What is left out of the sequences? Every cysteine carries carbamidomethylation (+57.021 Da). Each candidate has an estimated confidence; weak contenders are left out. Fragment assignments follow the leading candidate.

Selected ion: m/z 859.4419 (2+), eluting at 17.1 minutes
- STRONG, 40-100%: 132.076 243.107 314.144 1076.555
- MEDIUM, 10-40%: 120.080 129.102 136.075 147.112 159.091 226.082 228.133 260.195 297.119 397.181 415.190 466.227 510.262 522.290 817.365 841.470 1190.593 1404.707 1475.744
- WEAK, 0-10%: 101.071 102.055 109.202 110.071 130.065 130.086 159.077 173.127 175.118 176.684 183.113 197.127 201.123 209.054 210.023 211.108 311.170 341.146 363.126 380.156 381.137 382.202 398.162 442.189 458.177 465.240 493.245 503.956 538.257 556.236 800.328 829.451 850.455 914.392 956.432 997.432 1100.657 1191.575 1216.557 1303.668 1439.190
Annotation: 1076.555 (y9); 243.107 (b2); 314.144 (b3); 226.082 (b2-17); 129.102 (y1-18); 1190.593 (y10); 397.181 (b4-18); 260.195 (y2); 147.112 (y1); 120.080 (imm F); 522.290 (y4); 415.190 (b4); 510.262 (b5-18); 297.119 (b3-17); 228.133 (int(LN)); 850.455 (y7); 1303.668 (y11); 442.189 (int(PENT)); 398.162 (b4-17); 130.086 (y1-17); 341.146 (int(NPE)); 101.071 (imm Q); 102.055 (imm E)
Sequence: NQATLNPENTIFDIK, probability 0.99
Modifications: none | Elemental formula: C75H120N20O26 | Monoisotopic mass: 1716.8683 Da | Mass error: +0.6 ppm | Explained intensity: 63% | Source protein: Luminal-binding protein 2 (bip2, Q8T869) | Organism: Dictyostelium discoideum

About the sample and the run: Species in the dataset: Dictyostelium discoideum and Salmonella enterica subsp. enterica serovar Typhimurium str. 14028S. Conditions of this sample: fraction: gel slice 2. Enzyme: trypsin. How were the spectra acquired? On Q Exactive, using HCD.